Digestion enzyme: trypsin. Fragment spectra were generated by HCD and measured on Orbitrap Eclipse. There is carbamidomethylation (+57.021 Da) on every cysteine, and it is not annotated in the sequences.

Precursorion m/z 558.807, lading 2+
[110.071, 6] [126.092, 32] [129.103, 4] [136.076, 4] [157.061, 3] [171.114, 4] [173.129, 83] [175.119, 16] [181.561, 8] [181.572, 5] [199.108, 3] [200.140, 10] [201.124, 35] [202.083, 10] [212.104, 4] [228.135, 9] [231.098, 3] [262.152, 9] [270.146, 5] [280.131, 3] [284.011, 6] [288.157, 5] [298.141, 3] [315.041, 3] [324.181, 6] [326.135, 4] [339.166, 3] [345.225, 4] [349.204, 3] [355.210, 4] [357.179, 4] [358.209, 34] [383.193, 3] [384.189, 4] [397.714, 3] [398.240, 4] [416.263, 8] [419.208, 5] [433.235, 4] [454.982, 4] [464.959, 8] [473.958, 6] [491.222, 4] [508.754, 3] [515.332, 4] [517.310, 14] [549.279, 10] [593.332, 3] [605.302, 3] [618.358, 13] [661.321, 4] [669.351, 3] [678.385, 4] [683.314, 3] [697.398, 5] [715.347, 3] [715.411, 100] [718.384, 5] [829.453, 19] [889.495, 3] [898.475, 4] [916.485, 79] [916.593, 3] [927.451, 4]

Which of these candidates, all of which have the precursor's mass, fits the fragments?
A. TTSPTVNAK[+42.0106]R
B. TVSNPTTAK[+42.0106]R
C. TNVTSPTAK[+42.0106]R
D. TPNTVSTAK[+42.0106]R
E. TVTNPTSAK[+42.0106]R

B, peptide TVSNPTTAK[+42.0106]R. Matched b and y ion counts: 3 for A, 11 for B, 4 for C, 5 for D and 5 for E.

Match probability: 0.99
Peaks accounted for: Imm-K(ac)-NH3 = 126.092, int PT-CO = 171.114, a(2) = 173.129, y(1) = 175.119, int PT = 199.108, b(2) = 201.124, int SN = 202.083, int NP = 212.104, b(3)-H2O = 270.146, b(3) = 288.157, y(2) = 345.225, y(6)-H2O++ = 349.204, y(6)++ = 358.209, b(4)-H2O = 384.189, y(3) = 416.263, y(4) = 517.310, y(5) = 618.358, y(6)-H2O = 697.398, y(6) = 715.411, y(7) = 829.453, y(8)-H2O = 898.475, y(8) = 916.485